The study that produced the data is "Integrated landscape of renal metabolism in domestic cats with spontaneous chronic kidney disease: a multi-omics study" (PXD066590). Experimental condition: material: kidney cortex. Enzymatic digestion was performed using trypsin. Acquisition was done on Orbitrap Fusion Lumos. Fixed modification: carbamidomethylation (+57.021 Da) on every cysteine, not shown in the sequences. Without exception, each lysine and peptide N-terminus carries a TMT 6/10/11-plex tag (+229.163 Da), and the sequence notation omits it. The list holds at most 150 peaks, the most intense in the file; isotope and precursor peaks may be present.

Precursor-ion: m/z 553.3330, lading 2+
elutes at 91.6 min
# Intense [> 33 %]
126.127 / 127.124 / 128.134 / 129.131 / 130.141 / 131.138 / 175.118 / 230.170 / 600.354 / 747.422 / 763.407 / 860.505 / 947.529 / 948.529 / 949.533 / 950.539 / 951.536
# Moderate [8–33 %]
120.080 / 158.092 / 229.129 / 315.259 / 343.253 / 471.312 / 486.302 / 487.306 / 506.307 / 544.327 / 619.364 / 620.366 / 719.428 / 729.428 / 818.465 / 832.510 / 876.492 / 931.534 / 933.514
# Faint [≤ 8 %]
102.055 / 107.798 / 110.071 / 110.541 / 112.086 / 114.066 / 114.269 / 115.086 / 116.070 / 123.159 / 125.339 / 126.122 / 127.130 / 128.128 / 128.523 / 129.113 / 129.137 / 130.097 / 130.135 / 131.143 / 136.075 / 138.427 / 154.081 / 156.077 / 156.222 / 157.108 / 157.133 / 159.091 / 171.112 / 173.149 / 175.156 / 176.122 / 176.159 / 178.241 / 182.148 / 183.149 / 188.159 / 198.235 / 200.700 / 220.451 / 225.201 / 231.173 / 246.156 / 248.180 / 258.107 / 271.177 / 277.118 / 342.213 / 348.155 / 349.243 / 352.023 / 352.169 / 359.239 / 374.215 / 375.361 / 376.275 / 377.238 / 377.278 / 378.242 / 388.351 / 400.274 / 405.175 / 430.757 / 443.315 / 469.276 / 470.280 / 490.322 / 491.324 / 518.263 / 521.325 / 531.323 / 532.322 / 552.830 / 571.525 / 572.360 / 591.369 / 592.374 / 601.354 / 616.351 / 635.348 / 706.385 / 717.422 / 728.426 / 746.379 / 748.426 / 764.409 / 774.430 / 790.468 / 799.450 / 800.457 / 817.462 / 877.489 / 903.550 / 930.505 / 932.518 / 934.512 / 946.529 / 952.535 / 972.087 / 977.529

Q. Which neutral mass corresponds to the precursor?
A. 1104.651 Da, from (m/z − 1.00728) × 2.

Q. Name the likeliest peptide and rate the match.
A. IGAEFLAR (prob. 99%)

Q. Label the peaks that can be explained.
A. 102.055 (imm E); 112.086 (imm R-NH3); 120.080 (imm F); 126.122 (tag reporter); 126.127 (tag reporter); 127.124 (tag reporter); 127.130 (tag reporter); 128.128 (tag reporter); 128.134 (tag reporter); 129.113 (imm R); 129.131 (tag reporter); 129.137 (tag reporter); 130.135 (tag reporter); 130.141 (tag reporter); 131.138 (tag reporter); 131.143 (tag reporter); 157.108 (y1-H2O+); 158.092 (y1-NH3+); 175.118 (y1+); 176.122 (y1+ isotope); 229.129 (y2-NH3+); 230.170 (whole tag); 231.173 (whole tag isotope); 246.156 (y2+); 258.107 (internal-GAE); 277.118 (internal-EF); 315.259 (a1+); 342.213 (y3-NH3+); 343.253 (b1+); 348.155 (internal-AEF); 359.239 (y3+); 400.274 (b2+); 405.175 (internal-GAEF); 443.315 (a3+); 471.312 (b3+); 506.307 (y4+); 544.327 (prec-H2O++); 572.360 (a4+); 600.354 (b4+); 601.354 (b4+ isotope); 635.348 (y5+); 706.385 (y6+); 719.428 (a5+); 746.379 (y7-NH3+); 747.422 (b5+); 748.426 (b5+ isotope); 763.407 (y7+); 764.409 (y7+ isotope); 832.510 (a6+); 860.505 (b6+); 903.550 (a7+); 931.534 (b7+)

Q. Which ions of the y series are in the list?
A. y1, y2, y3, y4, y5, y6 and y7.